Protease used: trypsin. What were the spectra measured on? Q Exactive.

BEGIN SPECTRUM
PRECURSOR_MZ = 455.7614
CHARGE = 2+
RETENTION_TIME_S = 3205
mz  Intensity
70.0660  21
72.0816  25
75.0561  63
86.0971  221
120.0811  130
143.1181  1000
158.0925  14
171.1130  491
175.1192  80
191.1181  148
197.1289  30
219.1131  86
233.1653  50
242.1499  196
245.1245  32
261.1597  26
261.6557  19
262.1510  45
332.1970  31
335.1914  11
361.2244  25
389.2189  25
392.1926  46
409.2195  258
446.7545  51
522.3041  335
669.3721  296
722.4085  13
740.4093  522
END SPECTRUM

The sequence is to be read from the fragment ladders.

Precursor m/z 455.7614, charge 2+, neutral mass 909.508 Da.

For the y series, read from the C-terminus and start from water plus a proton (19.018):
y1 175.1192: +156.1014 = R
y2 262.1510: +87.0318 = S
y3 409.2195: +147.0685 = F
y4 522.3041: +113.0846 = L/I
y5 669.3721: +147.0680 = F
y6 740.4093: +71.0372 = A
Mass difference, last y ion to MH+: 170.11 = a gap that may be A + V, or G + L/I (this step gives no order)

b ions: N-terminus first, starting mass one proton (1.007):
b2 171.1130: +170.1057 = a gap that may be A + V, or G + L/I (this step gives no order)
b3 242.1499: +71.0369 = A
b4 389.2189: +147.0690 = F

Putting the steps together: [170.1057]AFLFSR. This is not a full sequence. L stands for leucine or isoleucine, which have the same mass.

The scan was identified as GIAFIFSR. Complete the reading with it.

Gap 170.1057 -> GI (170.106)
Peptide mass: 909.507 Da (calculated).

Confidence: 99%
Explained peaks:
* 175.1192 = y1
* 262.1510 = y2
* 409.2195 = y3
* 522.3041 = y4
* 261.6557 = y4 2+
* 669.3721 = y5
* 335.1914 = y5 2+
* 740.4093 = y6
* 171.1130 = b2
* 242.1499 = b3
* 389.2189 = b4
* 158.0925 = y1-NH3
* 245.1245 = y2-NH3
* 392.1926 = y3-NH3
* 143.1181 = a2
* 361.2244 = a4
* 446.7545 = p-H2O 2+
* 191.1181 = internal-AF-CO
* 219.1131 = internal-AF
* 233.1653 = internal-FI-CO
* 261.1597 = internal-FI
* 332.1970 = internal-IAF
* 86.0971 = L/I immonium
* 120.0811 = F immonium